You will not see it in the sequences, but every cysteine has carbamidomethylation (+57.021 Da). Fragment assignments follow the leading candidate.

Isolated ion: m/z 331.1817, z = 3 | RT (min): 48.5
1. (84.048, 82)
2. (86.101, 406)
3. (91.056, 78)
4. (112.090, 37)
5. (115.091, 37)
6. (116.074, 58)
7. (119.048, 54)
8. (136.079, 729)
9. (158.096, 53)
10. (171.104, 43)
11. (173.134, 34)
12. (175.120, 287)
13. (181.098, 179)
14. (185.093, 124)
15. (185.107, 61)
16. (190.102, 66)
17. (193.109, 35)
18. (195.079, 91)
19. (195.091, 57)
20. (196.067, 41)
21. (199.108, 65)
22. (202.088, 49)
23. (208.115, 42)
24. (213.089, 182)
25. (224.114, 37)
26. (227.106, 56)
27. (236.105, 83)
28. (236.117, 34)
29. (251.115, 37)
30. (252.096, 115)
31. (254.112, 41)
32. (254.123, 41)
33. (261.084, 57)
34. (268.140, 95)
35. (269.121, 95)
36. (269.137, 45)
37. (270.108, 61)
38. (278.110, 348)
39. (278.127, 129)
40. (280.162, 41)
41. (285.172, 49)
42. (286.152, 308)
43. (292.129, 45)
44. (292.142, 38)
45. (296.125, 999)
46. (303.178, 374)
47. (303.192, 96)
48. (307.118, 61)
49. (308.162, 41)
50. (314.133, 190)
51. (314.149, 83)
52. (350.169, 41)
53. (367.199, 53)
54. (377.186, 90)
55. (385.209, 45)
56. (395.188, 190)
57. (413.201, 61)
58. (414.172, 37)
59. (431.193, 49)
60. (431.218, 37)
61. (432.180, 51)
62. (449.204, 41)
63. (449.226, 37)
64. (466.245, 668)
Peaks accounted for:
175.120  y1
303.178  y2
466.245  y3
213.089  b2
314.133  b3
413.201  b4
286.152  y2-NH3
195.079  b2-H2O
296.125  b3-H2O
395.188  b4-H2O
185.093  a2
385.209  a4
181.098  PT-H2O internal
199.108  PT internal
292.129  YQ internal
136.079  Y immonium
Plausible peptides:
1. DPTVIYQR | very strong, 99%
Modifications: none
Formula: C44H70N12O14
Calculated mass: 990.5134 Da
Intensity explained: 58%
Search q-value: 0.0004
Precursor neutral mass: 990.523 Da

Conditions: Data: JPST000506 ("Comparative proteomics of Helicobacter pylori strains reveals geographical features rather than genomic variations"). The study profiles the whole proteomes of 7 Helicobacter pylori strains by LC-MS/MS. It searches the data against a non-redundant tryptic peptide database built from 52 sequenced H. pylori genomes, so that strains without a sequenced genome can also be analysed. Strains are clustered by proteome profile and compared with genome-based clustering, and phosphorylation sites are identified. Digestion of the proteins employed trypsin.